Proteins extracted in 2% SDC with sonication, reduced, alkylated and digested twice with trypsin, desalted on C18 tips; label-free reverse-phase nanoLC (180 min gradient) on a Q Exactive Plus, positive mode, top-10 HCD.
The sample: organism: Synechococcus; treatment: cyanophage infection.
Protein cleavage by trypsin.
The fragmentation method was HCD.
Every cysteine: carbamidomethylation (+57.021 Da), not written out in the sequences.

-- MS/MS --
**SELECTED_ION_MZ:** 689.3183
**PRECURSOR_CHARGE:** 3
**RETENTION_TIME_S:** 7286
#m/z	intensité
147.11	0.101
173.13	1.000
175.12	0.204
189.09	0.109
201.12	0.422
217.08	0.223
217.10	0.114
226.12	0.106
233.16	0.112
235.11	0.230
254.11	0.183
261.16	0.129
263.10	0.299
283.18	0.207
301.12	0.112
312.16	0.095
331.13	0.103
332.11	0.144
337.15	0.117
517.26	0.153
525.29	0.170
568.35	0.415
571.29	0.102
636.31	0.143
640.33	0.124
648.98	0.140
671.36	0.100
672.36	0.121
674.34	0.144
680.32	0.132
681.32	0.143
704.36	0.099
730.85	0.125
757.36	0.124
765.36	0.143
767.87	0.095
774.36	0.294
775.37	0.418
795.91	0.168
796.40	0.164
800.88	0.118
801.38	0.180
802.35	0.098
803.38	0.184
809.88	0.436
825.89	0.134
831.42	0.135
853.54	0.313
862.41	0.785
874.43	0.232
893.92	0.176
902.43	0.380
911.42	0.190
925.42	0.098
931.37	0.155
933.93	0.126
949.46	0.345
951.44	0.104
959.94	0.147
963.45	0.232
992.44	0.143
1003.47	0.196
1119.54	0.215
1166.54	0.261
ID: FDGQASVFNHTPESPNYR, probability 0.99
Modified residues: none | Chemical formula: C91H128N26O30 | Monoisotopic mass: 2064.9290 Da | Precursor error: +2.0 ppm | Measured neutral mass: 2064.933 Da | Order not fixed by the main ion series: G3-Q4, F8-H10, S14-Y17
Assigned peaks: y(1) at 175.12, a(2) at 235.11, b(2) at 263.10, internal DGQ at 301.12, y(5) at 636.31, y(11)(2+) at 681.32, y(12)(2+) at 730.85, y(6) at 765.36, y(13)(2+) at 774.36, y(14)-H2O(2+) at 800.88, y(14)-NH3(2+) at 801.38, y(14)(2+) at 809.88, y(7) at 862.41, y(16)-NH3(2+) at 893.92, y(16)(2+) at 902.43, y(17)(2+) at 959.94, y(8) at 963.45